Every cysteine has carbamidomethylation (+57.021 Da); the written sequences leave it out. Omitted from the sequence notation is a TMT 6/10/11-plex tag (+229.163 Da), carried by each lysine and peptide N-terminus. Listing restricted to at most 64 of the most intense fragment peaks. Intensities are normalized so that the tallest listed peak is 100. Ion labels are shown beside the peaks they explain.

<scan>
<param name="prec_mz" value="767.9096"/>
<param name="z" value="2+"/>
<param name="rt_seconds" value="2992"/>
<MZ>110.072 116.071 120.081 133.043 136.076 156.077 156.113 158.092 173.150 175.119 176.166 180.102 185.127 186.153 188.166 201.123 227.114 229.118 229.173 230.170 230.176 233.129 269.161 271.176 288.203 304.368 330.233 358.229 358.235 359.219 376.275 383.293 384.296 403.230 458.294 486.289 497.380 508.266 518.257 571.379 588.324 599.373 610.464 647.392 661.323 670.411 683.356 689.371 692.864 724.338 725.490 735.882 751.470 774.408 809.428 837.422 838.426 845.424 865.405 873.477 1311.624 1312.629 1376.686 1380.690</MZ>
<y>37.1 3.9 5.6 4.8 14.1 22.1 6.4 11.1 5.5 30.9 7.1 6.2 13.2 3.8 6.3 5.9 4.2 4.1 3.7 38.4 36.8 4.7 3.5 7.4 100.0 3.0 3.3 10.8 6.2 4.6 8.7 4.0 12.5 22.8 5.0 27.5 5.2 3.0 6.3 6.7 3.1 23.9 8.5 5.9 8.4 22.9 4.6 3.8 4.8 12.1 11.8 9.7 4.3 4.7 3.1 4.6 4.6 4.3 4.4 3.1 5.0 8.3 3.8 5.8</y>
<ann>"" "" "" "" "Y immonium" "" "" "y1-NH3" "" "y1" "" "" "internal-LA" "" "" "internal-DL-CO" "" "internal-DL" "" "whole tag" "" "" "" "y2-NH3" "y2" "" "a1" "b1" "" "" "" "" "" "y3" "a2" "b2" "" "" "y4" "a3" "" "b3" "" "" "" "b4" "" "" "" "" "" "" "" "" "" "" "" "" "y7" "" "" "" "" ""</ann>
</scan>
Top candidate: QQLAPYSDDLR (0.99)
Mods: only the fixed ones | Elemental formula: C64[13C]4H108N17[15N]O22 | Theoretical neutral mass: 1533.7990 Da | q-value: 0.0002 | Protein: Apolipoprotein A-I (APOA1, P15497) | Protein positions: 184-194 | Taxon: Bos taurus | Observed mass: 1533.805 Da

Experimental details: Sample species: Homo sapiens. Enzyme: trypsin. How were the spectra acquired? On Q Exactive HF, using HCD.